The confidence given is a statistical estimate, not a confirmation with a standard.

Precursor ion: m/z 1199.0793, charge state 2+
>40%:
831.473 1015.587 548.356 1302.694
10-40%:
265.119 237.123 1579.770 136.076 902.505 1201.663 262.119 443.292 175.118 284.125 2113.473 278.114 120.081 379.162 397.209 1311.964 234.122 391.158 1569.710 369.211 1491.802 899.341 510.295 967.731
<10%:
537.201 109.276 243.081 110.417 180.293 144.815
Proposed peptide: TYNFEYNYTADLAPADIIFR (prob. 90%)
Modifications: none | Formula: C112H157N25O34 | Theoretical neutral mass: 2396.1325 Da | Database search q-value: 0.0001 | Protein: ABC transporter permease (FUT82_05585, A0A0B7H1P9) | Residues: 103-122 | Residues the ladder does not order: T1-Y2, F4-Y8, A10-D11, P14-D16, I17-F19
Fragment assignments: 120.081: Imm-F | 136.076: Imm-Y | 175.118: y(1) | 234.122: internal NF-CO | 237.123: a(2) | 262.119: internal NF | 265.119: b(2) | 278.114: internal YN | 284.125: internal PAD | 379.162: b(3) | 397.209: internal DLAP | 510.295: internal PADII | 548.356: y(4) | 831.473: y(7) | 902.505: y(8) | 1015.587: y(9) | 1201.663: y(11) | 1302.694: y(12)

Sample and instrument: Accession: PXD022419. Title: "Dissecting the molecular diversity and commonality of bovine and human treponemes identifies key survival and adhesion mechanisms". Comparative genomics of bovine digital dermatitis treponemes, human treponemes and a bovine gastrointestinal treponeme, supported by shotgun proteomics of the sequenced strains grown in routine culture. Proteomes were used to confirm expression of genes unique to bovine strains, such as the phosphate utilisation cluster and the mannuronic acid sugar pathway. Recorded for this sample: material: cell pellet. Enzyme: trypsin. Spectra were acquired on Q Exactive.